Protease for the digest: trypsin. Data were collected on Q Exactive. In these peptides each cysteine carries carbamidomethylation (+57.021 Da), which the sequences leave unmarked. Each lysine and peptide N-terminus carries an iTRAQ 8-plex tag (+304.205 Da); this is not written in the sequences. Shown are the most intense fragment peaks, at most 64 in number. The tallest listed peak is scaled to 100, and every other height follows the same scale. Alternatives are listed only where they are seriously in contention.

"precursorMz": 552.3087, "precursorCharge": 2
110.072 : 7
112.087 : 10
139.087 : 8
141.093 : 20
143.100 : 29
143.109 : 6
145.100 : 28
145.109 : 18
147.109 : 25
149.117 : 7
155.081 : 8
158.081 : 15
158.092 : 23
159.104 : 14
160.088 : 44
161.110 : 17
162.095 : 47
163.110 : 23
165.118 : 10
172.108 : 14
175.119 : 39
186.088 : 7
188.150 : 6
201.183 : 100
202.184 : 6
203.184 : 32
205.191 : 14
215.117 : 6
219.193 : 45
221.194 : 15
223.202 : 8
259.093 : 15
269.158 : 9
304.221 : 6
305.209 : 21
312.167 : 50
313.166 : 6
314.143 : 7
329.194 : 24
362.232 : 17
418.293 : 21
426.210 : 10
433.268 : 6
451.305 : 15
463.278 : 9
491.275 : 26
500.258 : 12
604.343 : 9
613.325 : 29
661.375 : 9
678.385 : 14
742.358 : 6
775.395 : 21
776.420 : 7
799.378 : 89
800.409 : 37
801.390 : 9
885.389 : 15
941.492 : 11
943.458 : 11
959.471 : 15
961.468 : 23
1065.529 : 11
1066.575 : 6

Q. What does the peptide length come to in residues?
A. It has 8 residues.

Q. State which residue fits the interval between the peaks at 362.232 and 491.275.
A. Difference 129.043, in line with glutamate (E) (residue mass 129.043).

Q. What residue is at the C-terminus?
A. Residue: arginine (R).

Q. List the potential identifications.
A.
  GEIGNPGR (prob. 98%)

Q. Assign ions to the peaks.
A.
175.119: y1 +R
329.194: y3 +PG
500.258: y5 +GN
362.232: b1 +G
491.275: b2 +E
661.375: b4 +IG
158.092: y1-17
215.117: y2-17
312.167: y3-17
426.210: y4-17
463.278: a2
112.087: Imm-R-17

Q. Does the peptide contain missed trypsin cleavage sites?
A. The peptide contains none.

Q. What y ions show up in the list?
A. y1, y3 and y5.

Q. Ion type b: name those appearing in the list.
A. b1, b2 and b4.

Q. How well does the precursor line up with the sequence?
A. Calculation gives m/z 552.3092, hence an error of -0.8 ppm.